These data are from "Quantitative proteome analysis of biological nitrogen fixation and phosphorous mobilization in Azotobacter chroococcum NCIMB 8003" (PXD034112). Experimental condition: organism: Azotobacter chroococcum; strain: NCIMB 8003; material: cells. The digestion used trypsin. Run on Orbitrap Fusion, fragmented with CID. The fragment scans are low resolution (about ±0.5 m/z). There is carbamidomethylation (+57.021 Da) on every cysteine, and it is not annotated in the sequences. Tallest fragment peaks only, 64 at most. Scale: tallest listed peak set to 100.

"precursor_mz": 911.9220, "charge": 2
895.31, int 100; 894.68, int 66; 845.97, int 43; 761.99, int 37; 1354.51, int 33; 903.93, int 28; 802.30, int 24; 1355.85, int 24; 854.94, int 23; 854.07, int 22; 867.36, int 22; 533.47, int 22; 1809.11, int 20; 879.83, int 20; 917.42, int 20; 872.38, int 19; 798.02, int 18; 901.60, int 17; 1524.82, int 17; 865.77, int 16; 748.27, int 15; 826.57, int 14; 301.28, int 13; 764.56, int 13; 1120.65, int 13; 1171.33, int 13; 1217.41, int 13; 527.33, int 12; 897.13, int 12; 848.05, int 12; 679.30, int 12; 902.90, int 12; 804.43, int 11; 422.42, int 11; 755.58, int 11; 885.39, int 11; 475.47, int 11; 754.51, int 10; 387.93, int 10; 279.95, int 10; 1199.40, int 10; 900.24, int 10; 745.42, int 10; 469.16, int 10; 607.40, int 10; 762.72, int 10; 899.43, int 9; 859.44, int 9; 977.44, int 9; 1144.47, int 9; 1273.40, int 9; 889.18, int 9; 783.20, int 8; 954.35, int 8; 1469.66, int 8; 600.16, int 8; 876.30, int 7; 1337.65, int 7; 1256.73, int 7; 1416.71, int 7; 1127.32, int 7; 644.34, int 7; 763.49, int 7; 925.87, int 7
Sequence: YGNSQENSTHVHPAPAN
Est. probability: 0.99
Molecular formula: C76H111N25O28
Calculated monoisotopic mass: 1821.8030 Da
Explained intensity: 22%
Backbone bonds with an ion: 6 of 16
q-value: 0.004
Observed mass: 1821.829 Da
Residues the ladder does not order: Y1-Q5, N7-V11, P13-A14, P15-A16
Peak identities: 301.28: y3, 469.16: y5, 600.16: b11-H2O 2+, 679.30: b6, 761.99: b14 2+, 845.97: b16 2+, 902.90: prec-H2O 2+, 1127.32: y11-NH3, 1144.47: y11, 1199.40: b11-H2O, 1217.41: b11, 1256.73: y12-NH3, 1273.40: y12, 1337.65: b12-NH3, 1354.51: b12